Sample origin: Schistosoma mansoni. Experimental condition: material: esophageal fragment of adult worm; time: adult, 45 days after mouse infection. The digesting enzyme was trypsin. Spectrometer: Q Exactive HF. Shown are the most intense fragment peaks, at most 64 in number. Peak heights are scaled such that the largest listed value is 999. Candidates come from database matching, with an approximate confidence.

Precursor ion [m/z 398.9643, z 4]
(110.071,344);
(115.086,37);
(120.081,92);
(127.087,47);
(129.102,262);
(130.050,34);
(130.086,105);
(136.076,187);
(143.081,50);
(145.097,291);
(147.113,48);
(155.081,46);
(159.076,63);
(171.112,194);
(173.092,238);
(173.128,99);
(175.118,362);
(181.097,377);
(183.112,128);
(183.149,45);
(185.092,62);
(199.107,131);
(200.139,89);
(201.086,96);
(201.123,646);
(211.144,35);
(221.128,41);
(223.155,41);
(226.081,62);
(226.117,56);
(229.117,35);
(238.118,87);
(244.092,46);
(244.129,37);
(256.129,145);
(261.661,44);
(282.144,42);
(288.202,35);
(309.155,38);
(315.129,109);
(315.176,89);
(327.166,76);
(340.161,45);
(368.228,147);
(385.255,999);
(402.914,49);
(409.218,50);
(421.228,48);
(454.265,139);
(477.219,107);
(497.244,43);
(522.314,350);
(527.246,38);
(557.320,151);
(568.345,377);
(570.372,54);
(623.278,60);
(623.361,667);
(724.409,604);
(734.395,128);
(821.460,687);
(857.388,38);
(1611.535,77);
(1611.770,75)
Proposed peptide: ATTAAENLPTTHPIR
Certainty: 0.99
Intensity explained: 64%; Bonds covered: 8 of 14
Annotation: 385.255 = y3; 821.460 = y7; 623.361 = y5; 724.409 = y6; 181.097 = internal PT-H2O; 175.118 = y1; 522.314 = y4; 110.071 = imm(H); 145.097 = a2; 173.092 = b2; 171.112 = internal PT-CO; 368.228 = y3-NH3; 256.129 = b3-H2O; 199.107 = internal PT; 315.129 = internal AEN; 201.086 = internal AE; 327.166 = b4-H2O; 226.081 = internal EN-H2O; 226.117 = internal TAA-H2O; 143.081 = internal AA; 244.092 = internal EN; 155.081 = b2-H2O; 183.149 = internal LP-CO; 340.161 = internal TTH; 261.661 = y4++; 527.246 = b6-H2O; 244.129 = internal TAA; 115.086 = internal AA-CO; 288.202 = y2; 211.144 = internal LP